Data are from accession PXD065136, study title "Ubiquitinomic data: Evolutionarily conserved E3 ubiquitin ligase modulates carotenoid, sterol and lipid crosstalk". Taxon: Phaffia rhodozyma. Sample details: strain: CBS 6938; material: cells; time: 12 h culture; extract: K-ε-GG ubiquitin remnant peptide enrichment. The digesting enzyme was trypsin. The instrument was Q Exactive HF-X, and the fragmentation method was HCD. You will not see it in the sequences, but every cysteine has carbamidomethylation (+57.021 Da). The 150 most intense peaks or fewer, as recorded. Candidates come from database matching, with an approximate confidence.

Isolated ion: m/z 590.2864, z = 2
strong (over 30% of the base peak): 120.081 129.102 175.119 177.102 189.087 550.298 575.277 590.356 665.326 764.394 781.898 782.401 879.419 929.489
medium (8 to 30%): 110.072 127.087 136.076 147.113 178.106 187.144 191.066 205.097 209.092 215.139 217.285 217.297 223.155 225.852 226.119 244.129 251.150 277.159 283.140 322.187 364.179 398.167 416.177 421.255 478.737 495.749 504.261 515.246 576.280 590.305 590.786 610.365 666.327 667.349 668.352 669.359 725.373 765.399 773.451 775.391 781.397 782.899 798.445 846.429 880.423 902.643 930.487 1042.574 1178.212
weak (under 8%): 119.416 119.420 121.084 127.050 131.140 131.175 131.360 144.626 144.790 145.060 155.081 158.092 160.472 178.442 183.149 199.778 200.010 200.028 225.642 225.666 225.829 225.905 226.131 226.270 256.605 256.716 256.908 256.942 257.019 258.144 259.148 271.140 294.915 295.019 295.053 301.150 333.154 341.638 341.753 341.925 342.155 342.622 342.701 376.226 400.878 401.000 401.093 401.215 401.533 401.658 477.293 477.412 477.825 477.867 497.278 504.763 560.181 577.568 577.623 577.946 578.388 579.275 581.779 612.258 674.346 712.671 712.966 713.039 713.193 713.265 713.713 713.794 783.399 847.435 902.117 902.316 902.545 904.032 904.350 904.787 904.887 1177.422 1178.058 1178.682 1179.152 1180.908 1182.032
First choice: GDKDVDEVFR
Probability: 99%
Modifications: none | Bonds covered: 8 of 9 | Protein: Tryptophan synthase (A0A0F7SQ36) | Species: Phaffia rhodozyma | Observed mass: 1178.558 Da
Identified fragments:
y7 879.419
y5 665.326
y6 764.394
F immonium 120.081
y4 550.298
y1 175.119
b4 416.177
y7 isotope 880.423
y8(2+) 504.261
b3-H2O 283.140
y5 isotope 666.327
y3 421.255
y6 isotope 765.399
y2 322.187
b5 515.246
b4-H2O 398.167
y8-NH3(2+) 495.749
a2 145.060
y1-NH3 158.092
b3 301.150
y8(2+) isotope 504.763
F immonium isotope 121.084
b6-H2O 612.258